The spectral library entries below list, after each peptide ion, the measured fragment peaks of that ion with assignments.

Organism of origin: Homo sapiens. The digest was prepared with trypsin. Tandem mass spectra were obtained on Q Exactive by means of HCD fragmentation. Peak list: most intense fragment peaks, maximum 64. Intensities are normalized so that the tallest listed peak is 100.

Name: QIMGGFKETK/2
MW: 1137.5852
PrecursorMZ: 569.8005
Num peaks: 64
101.071 6 a1
102.055 6 immonium E
104.053 22 immonium M
110.072 11
115.087 6
120.081 15 immonium F
129.066 9
129.102 100 y1-H2O
130.086 20 y1-NH3
147.113 32 y1
169.097 8
169.134 8
175.119 13
183.149 5
196.144 26
197.128 30
211.144 6
214.155 44 a2
224.139 14 b2-H2O
226.119 6
226.155 5
240.134 20
242.150 13 b2
248.160 25 y2
255.145 11
258.157 7
276.170 7 internal FK
283.140 6
294.181 13
355.179 5 b3-H2O
356.163 5 b3-NH3
359.192 7 y3-H2O
365.163 6
372.260 6
383.707 7 y7 2+
440.298 7
441.773 11
449.228 12 y8 2+
451.265 10
468.292 90
470.205 7 b5-NH3
490.302 6
505.298 7 y4
513.274 5
519.255 6
552.319 8
553.310 7
560.322 21
560.788 25
561.289 31 precursor-NH3 2+
615.380 5
630.339 5
632.286 5
638.374 7
650.296 10
709.388 9 y6
714.450 5
744.384 5 b7-H2O
751.341 6
766.405 42 y7
874.415 9 b8-NH3
882.539 34
897.448 72 y8
1010.532 6 y9
Est. probability: 99%

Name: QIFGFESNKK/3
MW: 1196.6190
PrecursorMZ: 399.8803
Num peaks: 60
101.071 2 a1
102.055 9 immonium E
103.054 4
120.081 100 immonium F
129.066 9
129.102 18 y1-H2O
130.086 4 y1-NH3
136.075 1
147.112 6 y1
169.133 2
175.119 2
177.102 17 internal FG-CO
196.144 17
197.128 23
205.097 9 internal FG
209.092 1
214.154 7 a2
224.139 5 b2-H2O
225.123 1 b2-NH3
226.118 7
233.164 1
238.644 3 y4 2+
243.145 2 internal NK
249.123 2 internal FE-CO
257.196 1 y2-H2O
275.207 5 y2
277.118 1 internal FE
288.203 2
294.160 4 y5-H2O 2+
295.139 1
303.875 2
313.149 2
330.178 1 internal SNK
352.164 1 internal FGF
371.207 3 b3-H2O
372.191 2 b3-NH3
376.699 4 y6 2+
389.249 3 y3
405.210 10 y7 2+
424.182 2
428.228 16 b4-H2O
441.245 1
459.219 2 internal ESNK
459.256 2 y4-NH3
476.281 18 y4
478.744 5 y8 2+
547.301 6
569.302 1
570.287 2
575.295 5 b5-H2O
587.313 8 y5-H2O
588.309 2
605.323 17 y5
681.317 1
695.323 1
752.391 6 y6
791.402 2 y7-H2O
792.390 2 y7-NH3
809.412 15 y7
956.481 1 y8
Est. probability: 99%

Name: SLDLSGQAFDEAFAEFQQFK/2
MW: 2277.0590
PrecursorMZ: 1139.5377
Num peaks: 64
101.071 7 immonium Q
120.081 9 immonium F
129.102 9 y1-H2O
147.113 10 y1
173.128 20 a2
186.086 4 internal GQ
201.123 39 b2
229.117 10 internal LD
257.125 10 internal QQ
273.118 13 internal SGQ
276.133 6 internal FQ
294.180 14 y2
298.139 9 b3-H2O
303.867 4
303.887 4
316.115 3 internal DEA
316.149 100 b3
344.155 8 internal SGQA
358.160 5
385.170 8
386.202 5 internal LSGQ
387.165 5
401.238 10 a4
403.181 7
404.191 7 internal FQQ
404.228 13 y3-H2O
405.212 10 y3-NH3
411.221 5 b4-H2O
422.238 16 y3
429.233 11 b4
442.191 5
457.237 3
463.181 5 internal AFDE
480.244 5
498.254 8 b5-H2O
516.266 11 b5
532.286 8 y4-H2O
533.269 11 y4-NH3
534.218 6
550.296 18 y4
572.260 4
683.332 6 b7-H2O
697.365 40 y5
701.341 7 b7
719.336 3
751.339 3
754.371 11 b8-H2O
772.381 12 b8
808.394 5 y6-H2O
810.325 5
826.407 27 y6
897.443 46 y7
1044.510 37 y8
1115.546 29 y9
1226.577 8 y10-H2O
1244.594 19 y10
1359.620 34 y11
1506.687 45 y12
1577.724 40 y13
1689.742 4
1706.782 5
1762.804 14 y15
1849.843 8 y16
1850.835 11 y16 isotope
Est. probability: 99%

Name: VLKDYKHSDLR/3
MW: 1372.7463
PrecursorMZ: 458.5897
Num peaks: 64
102.055 3
110.071 12 immonium H
129.102 74
130.086 3
136.075 5 immonium Y
147.113 5
158.092 2 y1-NH3
175.119 17 y1
185.165 45 a2
213.160 8 b2
226.118 6
227.103 3
231.124 7
242.186 5 internal LK
244.129 7 internal KD
244.165 12
245.169 12
246.156 9
247.107 7
251.103 3
271.177 4 y2-NH3
288.203 100 y2
292.165 6 internal YK
294.147 3
305.158 4 y5-H2O 2+
314.164 14 y5 2+
316.206 3
340.125 6 internal HSD
357.213 4 internal LKD
378.211 5 y6 2+
382.197 4
387.871 5 y9 3+
389.181 3
403.228 3 y3
407.192 6 internal KDY
411.214 2
425.566 7 y10 3+
456.281 5 b4
490.261 24 y4
494.254 3
508.748 2 y8-NH3 2+
517.255 19 y8 2+
520.276 2 internal LKDY
526.239 5
535.287 9 internal KDYK
572.298 6 y9-H2O 2+
581.303 42 y9 2+
609.310 3 y5-H2O
610.299 2 y5-NH3
627.320 52 y5
629.336 2 y10-NH3 2+
631.282 5
637.845 22 y10 2+
648.370 3
654.334 8
746.307 5
755.414 13 y6
767.418 3
856.391 4
874.404 17
918.477 17 y7
987.487 8
1016.484 2 y8-NH3
1033.503 18 y8
Est. probability: 99%

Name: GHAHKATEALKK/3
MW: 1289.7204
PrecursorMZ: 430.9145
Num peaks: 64
110.071 21 immonium H
122.071 3
129.102 100 y1-H2O
130.086 19 y1-NH3
147.113 20 y1
155.117 4
167.092 11 a2
173.128 4
175.119 22
178.060 13
195.088 37 b2
196.107 6
208.953 41
209.102 15
209.143 10
210.950 18
214.118 14
218.149 4
223.154 3
231.096 12
266.123 10 b3
266.141 6 b5 2+
273.151 3
275.207 5 y2
301.660 12 b6 2+
303.878 5
309.192 24
318.921 4
320.918 5
327.203 26
342.645 4
361.025 10
362.163 5
366.724 4
368.147 3
374.165 4
375.187 4 a4
386.238 5
386.525 3
390.674 5
390.704 5
403.182 4 b4
408.234 4 internal AHKA
413.227 4
414.232 12
419.236 4
421.763 4
422.258 10
422.724 5
452.221 10 b9 2+
459.329 5 y4
486.248 5
548.823 9 y10 2+
588.366 4 y5
633.279 4
633.335 3
644.404 3
689.412 14 y6
709.580 3
731.438 20
732.441 25
760.448 16 y7
888.545 5 y8
1016.519 5 b10
Est. probability: 99%

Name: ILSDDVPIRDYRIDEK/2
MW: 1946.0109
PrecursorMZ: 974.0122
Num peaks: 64
101.105 4
101.160 4
108.221 18
108.277 21
108.332 9
110.071 7
124.952 3
126.055 4
129.102 6 y1-H2O
138.055 16
168.065 7
186.076 4
199.180 8 a2
204.087 8
227.175 6 b2
243.495 4
243.570 3
258.145 4 y2-H2O
274.092 3
276.154 3 y2
530.244 4
544.260 5 b5
548.282 9 internal IRDY
564.811 7
581.340 6
615.334 3
638.336 15
644.338 5
652.849 11 y10 2+
693.379 4 y11-H2O 2+
693.875 7 y11-NH3 2+
695.334 13
695.850 6
696.354 7
702.384 71 y11 2+
722.382 6 b12 2+
730.314 3
750.890 3 y12-H2O 2+
751.390 4 y12-NH3 2+
759.898 35 y12 2+
794.837 4
806.411 4
823.429 72 y6
836.436 62 b14 2+
845.441 4
861.429 4
886.959 4
900.959 18 b15 2+
909.963 100
938.456 4 y7
943.994 3
952.999 4
956.488 3
965.005 31 precursor-H2O 2+
965.504 51 precursor-NH3 2+
1009.568 3 b9
1027.577 3
1052.614 3
1124.593 76 b10
1142.586 3
1173.456 3
1287.667 11 b11
1304.688 3 y10
1505.754 3
Est. probability: 99%